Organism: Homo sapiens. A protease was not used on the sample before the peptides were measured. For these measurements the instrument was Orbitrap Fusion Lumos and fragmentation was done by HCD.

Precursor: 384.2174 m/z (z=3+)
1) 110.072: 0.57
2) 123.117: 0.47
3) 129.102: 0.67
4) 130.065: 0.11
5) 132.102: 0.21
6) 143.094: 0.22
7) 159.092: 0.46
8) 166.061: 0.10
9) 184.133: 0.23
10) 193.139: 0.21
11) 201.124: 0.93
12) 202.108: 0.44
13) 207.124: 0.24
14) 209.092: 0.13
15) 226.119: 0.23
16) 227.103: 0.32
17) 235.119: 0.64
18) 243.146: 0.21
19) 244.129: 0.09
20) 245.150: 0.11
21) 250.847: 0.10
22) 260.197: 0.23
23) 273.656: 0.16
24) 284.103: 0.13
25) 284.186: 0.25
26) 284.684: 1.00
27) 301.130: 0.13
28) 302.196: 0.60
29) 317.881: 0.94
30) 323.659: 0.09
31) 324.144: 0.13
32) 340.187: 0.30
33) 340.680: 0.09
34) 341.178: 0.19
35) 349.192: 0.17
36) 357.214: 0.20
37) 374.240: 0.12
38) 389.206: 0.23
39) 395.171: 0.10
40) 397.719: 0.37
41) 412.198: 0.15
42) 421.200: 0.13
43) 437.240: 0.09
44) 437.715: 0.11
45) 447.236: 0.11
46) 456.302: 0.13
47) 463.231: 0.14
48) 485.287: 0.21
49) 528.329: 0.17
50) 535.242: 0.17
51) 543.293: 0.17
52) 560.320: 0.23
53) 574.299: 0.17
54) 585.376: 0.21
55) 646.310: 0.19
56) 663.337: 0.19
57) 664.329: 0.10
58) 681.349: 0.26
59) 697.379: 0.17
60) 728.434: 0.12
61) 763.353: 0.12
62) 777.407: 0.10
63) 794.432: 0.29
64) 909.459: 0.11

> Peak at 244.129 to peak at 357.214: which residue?
Gap: 113.085 | Match: leucine or isoleucine (L/I) | Residue mass: 113.084

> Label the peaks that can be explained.
y1+: 132.10
y2+: 260.20
y3+: 374.24
y4+: 560.32
y5+: 697.38
y5++: 349.19
y6+: 794.43
y6++: 397.72
b2+: 244.13
b3+: 357.21
b6+: 777.41
b6++: 389.21
y4-NH3+: 543.29
y5-NH3++: 340.68
b2-H2O+: 226.12
b2-NH3+: 227.10
b3-NH3+: 340.19
b4-NH3+: 437.24
b5-NH3+: 574.30
b7-NH3++: 437.72
int(PHW): 421.20
int(DLPH): 463.23
int(PHWN): 535.24
int(PHWNK): 663.34
immonium H: 110.07
immonium W: 159.09

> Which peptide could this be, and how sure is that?
KDLPHWNKL
Posterior probability: 99%

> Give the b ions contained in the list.
b2, b3 and b6.

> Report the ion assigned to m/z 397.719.
That's y6++ at m/z 397.719, in other words the last 6 residues (PHWNKL), charge 2+.

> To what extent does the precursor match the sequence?
Taking 384.2171 as the calculated m/z, the error equals +0.8 ppm.